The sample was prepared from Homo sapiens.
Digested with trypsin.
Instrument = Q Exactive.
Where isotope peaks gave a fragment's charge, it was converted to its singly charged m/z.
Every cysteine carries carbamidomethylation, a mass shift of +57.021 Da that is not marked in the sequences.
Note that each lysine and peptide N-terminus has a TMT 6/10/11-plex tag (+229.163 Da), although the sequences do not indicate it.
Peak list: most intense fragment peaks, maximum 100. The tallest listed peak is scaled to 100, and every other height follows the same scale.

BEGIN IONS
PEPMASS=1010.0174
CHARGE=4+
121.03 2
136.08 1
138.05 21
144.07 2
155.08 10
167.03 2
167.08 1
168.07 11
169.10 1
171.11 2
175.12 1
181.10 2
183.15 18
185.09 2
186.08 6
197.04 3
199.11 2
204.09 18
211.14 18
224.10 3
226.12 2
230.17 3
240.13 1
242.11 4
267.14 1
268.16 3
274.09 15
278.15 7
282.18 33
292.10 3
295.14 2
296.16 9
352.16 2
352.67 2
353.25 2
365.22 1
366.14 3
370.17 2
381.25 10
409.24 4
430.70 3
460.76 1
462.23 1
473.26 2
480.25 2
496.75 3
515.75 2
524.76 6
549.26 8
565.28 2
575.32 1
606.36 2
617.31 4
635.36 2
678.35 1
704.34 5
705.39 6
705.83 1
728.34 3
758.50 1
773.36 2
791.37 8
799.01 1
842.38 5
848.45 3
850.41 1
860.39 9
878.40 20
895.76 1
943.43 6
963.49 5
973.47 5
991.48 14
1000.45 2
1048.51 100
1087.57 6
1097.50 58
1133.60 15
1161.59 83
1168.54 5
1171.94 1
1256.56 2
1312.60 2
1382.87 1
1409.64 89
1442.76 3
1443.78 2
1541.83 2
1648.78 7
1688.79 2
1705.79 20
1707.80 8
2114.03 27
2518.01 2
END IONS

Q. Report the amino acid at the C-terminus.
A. Arginine, i.e. R.

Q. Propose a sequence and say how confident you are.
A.
- ENSGSSSIGIPIAVPTPSPPTIGPAAPGSAPGSQYGTMTR, probability 99%

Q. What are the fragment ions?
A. 175.12 y1+; 565.28 y5+; 728.34 y6+; 943.43 y8+; 1000.45 y9+; 1097.50 y10+; 549.26 y10++; 1168.54 y11+; 1312.60 y13+; 1409.64 y14+; 1648.78 y17+; 1705.79 y18+; 2114.03 y22+; 473.26 b2+; 617.31 b4+; 704.34 b5+; 791.37 b6+; 878.40 b7+; 991.48 b8+; 1048.51 b9+; 1161.59 b10+; 1442.76 b13+; 1541.83 b14+; 773.36 b6-H2O+; 860.39 b7-H2O+; 973.47 b8-H2O+; 850.41 a7+; 963.49 a8+; 1133.60 a10+; 155.08 int GP; 167.08 int PS-H2O; 169.10 int PA; 171.11 int IG; 181.10 int PT-H2O; 183.15 int IP-CO; 185.09 int PS; 199.11 int PT; 211.14 int IP; 224.10 int PGS-H2O; 226.12 int GPA; 240.13 int PAA; 242.11 int PGS; 278.15 int PTP-H2O; 282.18 int PIA; 296.16 int PTP; 370.17 int PGSQ; 381.25 int IGIP; 409.24 int PPTI; 480.25 int PTPSP; 136.08 Y immonium; 230.17 intact tag